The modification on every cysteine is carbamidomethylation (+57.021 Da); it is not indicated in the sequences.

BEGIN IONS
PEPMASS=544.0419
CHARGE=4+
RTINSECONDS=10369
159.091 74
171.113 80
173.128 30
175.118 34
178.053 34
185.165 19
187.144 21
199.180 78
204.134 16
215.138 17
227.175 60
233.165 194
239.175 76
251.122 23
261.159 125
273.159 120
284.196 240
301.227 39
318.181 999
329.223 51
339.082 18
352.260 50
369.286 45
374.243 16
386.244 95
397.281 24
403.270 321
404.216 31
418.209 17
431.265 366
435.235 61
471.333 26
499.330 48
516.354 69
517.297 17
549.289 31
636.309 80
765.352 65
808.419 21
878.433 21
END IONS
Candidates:
* RKDPELWASVLLESNPYR: 0.90
Chemical formula: C98H153N27O29
Error: +2.6 ppm
Protein: Clathrin heavy chain (CLTC, H0ZWF8)
Location: 950-967
Protein's organism: Taeniopygia guttata
Neutral mass: 2172.138 Da
Residues the ladder does not order: R1-L11, S14-N15, P16-Y17
Fragment annotation: W immonium = 159.091, y1 = 175.118, y3-NH3 = 418.209, y3 = 435.235, y5 = 636.309, y6 = 765.352, y7 = 878.433

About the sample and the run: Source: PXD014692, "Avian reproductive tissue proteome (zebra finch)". The sample is from Taeniopygia guttata. Sample conditions: run type: fraction series; extract: RIPA buffer protein extract, SDS-PAGE in-gel tryptic digest. enzyme=trypsin. Tandem mass spectra were obtained on Q Exactive by means of HCD fragmentation.